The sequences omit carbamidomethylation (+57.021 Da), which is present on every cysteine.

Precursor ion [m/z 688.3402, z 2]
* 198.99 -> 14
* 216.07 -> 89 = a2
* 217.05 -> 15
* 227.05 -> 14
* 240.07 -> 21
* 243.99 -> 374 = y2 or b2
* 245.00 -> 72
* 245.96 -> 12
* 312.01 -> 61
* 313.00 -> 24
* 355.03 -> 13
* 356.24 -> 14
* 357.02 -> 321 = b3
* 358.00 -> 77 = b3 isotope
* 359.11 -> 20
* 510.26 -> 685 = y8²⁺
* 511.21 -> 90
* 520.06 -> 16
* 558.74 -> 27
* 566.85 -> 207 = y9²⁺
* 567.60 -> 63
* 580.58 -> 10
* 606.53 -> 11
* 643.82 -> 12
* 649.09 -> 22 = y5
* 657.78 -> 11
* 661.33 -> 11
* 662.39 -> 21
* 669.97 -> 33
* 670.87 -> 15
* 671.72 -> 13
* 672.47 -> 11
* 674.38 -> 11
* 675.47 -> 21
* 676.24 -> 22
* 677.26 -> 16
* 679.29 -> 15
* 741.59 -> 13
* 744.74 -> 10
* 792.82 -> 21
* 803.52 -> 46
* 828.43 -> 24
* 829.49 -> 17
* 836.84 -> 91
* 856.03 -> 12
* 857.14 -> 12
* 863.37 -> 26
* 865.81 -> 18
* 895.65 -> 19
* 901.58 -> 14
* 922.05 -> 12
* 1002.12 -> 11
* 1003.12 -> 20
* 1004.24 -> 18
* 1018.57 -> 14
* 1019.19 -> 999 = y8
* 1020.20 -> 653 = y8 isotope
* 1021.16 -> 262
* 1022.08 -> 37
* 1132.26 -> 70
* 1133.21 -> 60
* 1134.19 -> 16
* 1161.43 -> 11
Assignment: GWIPCLEFEPK - very high, 99%
Precursor mass error: +1.2 ppm
Bonds covered: 3 of 10
Neutral mass: 1374.666 Da
Order taken from the database: G1-W2, P4-L6, E7-K11

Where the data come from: Protein cleavage by trypsin. Fragmented using CID. Fragment masses are of low resolution, good to about 0.5 m/z.